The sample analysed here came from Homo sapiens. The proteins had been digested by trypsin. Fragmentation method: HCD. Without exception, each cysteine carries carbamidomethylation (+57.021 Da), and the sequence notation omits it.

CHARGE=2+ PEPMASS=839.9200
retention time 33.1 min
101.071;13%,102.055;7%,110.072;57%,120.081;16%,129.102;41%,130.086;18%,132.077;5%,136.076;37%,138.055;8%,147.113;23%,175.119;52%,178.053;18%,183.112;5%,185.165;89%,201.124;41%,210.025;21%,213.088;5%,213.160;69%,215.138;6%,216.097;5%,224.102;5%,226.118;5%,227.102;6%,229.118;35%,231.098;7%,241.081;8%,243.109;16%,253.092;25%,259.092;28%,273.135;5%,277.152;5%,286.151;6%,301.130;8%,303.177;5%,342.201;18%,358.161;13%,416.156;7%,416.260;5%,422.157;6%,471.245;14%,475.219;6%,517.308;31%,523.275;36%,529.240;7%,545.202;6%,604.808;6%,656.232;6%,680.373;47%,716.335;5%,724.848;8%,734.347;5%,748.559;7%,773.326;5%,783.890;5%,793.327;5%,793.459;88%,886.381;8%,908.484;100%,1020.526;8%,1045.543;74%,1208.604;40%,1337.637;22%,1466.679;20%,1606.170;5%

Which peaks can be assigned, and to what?
175.12 = y(1) | 303.18 = y(2) | 416.26 = y(3) | 517.31 = y(4) | 680.37 = y(5) | 793.46 = y(6) | 908.48 = y(7) | 1045.54 = y(8) | 523.28 = y(8)^2 | 1208.60 = y(9) | 604.81 = y(9)^2 | 1337.64 = y(10) | 1466.68 = y(11) | 213.16 = b(2) | 342.20 = b(3) | 471.25 = b(4) | 886.38 = b(7) | 286.15 = y(2)-17 | 724.85 = y(11)-18^2 | 185.17 = a(2) | 201.12 = VE-28 internal | 215.14 = TL internal | 229.12 = VE internal | 231.10 = EE-28 internal | 241.08 = EE-18 internal | 253.09 = HD internal | 259.09 = EE internal | 273.14 = YH-28 internal | 277.15 = LY internal | 301.13 = YH internal | 358.16 = VEE internal | 416.16 = YHD internal | 422.16 = EEY internal | 529.24 = YHDL internal | 545.20 = EYHD internal | 101.07 = imm(Q) | 102.06 = imm(E) | 110.07 = imm(H) | 136.08 = imm(Y)

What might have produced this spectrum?
IVEEYHDLYTLQR
Estimated confidence: fairly high, 90%

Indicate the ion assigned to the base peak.
The annotation at m/z 908.484 is y(7), which stands for the last 7 residues (DLYTLQR), charge 1+.

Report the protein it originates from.
Axonemal dynein light chain domain-containing protein 1 (AXDND1, Q5T1B0), residues 371 to 383.

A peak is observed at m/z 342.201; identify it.
Ion: b(3). m/z: 342.201. Corresponds to the first 3 residues (IVE), charge 1+.

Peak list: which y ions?
y1, y2, y3, y4, y5, y6, y7, y8, y9, y10 and y11.